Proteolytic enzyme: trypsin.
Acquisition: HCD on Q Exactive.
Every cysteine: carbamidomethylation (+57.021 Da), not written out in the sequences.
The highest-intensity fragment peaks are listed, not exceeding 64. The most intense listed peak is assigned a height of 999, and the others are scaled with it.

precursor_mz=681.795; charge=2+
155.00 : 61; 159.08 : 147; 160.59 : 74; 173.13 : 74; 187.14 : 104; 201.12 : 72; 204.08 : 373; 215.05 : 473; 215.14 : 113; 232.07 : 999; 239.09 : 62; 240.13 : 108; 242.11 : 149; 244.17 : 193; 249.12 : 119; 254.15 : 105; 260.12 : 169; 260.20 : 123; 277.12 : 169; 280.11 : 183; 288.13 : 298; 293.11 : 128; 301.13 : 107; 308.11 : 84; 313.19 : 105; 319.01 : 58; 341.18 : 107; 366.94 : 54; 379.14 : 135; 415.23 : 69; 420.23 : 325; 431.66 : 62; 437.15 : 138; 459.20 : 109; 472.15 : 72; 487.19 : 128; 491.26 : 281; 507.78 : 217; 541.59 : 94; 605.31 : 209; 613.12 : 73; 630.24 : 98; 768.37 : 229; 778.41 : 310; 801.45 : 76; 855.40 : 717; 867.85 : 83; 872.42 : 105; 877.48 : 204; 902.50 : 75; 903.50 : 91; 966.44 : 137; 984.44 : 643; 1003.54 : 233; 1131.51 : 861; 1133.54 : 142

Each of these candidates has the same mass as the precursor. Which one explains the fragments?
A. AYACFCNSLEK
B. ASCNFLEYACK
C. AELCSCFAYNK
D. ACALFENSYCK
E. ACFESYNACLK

E (ACFESYNACLK). Ion types: b and y; matched: 0 for A, 1 for B, 0 for C, 2 for D and 10 for E.

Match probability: 99%
Annotated peaks: {"b2": 232.07, "y9": 1131.51, "y7": 855.40, "y8": 984.44, "a2": 204.08, "y3": 420.23, "y4": 491.26, "y6": 768.37, "y5": 605.31, "internal CF-CO": 280.11, "internal FE": 277.12, "internal CFE": 437.15, "y8-H2O": 966.44, "b3": 379.14, "y2": 260.20, "internal FE-CO": 249.12, "internal CF": 308.11}